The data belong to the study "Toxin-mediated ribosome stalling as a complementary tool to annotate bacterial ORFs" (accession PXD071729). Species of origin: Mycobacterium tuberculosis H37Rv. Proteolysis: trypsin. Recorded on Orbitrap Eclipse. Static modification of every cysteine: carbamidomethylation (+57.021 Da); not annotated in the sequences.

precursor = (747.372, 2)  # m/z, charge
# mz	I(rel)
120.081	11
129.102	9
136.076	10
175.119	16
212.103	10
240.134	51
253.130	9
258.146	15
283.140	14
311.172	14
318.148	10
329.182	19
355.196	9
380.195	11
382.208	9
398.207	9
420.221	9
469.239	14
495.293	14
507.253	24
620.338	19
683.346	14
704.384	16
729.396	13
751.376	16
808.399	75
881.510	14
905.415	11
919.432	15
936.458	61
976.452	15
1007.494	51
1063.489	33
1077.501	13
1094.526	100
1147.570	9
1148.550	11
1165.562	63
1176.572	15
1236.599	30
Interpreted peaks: 175.119 y(1)+, 240.134 b(3)-H2O+, 258.146 b(3)+, 311.172 b(4)-H2O+, 329.182 b(4)+, 382.208 b(5)-H2O+, 420.221 y(4)+, 469.239 b(6)-H2O+, 507.253 y(5)+, 620.338 y(6)+, 751.376 y(7)+, 808.399 y(8)+, 919.432 y(9)-NH3+, 936.458 y(9)+, 1007.494 y(10)+, 1077.501 y(11)-NH3+, 1094.526 y(11)+, 1165.562 y(12)+, 1236.599 y(13)+
Putative peptide: ASVAASAQGMLSSTGR (99%)
Modified residues: none; Molecular formula: C59H104N20O23S; Monoisotopic mass: 1492.7304 Da; Cleavages seen: 11 of 15; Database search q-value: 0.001; Residues whose order the peaks leave open: A1-V3, S13-G15